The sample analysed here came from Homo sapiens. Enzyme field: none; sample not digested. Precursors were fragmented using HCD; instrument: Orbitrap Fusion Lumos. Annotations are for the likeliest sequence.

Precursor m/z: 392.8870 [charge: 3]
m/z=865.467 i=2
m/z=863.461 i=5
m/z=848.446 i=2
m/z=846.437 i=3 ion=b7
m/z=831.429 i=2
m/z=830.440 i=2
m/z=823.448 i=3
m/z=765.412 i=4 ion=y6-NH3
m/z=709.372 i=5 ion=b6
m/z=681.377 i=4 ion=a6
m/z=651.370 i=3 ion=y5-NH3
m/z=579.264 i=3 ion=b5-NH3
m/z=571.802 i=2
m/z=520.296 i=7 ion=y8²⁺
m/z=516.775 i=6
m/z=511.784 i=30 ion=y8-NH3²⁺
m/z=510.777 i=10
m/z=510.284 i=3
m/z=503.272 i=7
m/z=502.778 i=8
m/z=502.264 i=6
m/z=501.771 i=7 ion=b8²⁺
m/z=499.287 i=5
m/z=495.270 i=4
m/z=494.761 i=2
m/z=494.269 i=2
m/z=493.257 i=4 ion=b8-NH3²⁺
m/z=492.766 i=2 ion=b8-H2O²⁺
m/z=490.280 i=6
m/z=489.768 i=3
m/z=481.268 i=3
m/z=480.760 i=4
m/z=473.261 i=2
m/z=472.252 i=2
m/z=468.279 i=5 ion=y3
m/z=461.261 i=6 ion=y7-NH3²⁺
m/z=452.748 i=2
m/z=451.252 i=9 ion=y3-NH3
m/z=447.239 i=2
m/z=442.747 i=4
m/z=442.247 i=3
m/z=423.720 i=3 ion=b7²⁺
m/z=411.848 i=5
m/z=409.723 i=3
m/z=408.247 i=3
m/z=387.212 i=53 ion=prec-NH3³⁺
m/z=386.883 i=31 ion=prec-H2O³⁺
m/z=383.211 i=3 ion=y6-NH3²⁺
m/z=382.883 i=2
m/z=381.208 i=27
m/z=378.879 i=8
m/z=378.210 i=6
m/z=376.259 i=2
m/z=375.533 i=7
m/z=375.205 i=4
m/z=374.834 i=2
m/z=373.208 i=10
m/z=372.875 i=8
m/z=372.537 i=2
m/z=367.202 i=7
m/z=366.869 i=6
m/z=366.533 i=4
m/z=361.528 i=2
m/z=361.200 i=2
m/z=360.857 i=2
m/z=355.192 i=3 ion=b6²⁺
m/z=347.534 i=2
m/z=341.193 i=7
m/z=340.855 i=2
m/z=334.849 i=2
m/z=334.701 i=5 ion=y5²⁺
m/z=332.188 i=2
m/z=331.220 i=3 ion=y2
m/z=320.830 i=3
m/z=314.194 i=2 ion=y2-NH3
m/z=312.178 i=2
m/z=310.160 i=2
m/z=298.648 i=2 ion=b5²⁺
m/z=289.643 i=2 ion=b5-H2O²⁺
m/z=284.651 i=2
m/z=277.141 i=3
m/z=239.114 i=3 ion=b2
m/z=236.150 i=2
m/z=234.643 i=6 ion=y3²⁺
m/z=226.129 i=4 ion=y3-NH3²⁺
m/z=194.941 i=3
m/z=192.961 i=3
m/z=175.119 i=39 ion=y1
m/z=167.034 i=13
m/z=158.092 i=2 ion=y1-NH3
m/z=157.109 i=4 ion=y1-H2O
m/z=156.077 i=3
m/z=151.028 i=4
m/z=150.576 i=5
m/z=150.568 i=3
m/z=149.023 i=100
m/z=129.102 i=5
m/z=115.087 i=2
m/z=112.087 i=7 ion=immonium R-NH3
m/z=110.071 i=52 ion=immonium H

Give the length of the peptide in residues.
The peptide has 9 residues.

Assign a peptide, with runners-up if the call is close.
* HTRNSLHRR, 0.99

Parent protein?
Deoxynucleoside triphosphate triphosphohydrolase SAMHD1 (SAMHD1, Q9Y3Z3), residues 364 to 372.

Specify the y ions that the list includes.
y1, y2, y3, y5 and y8.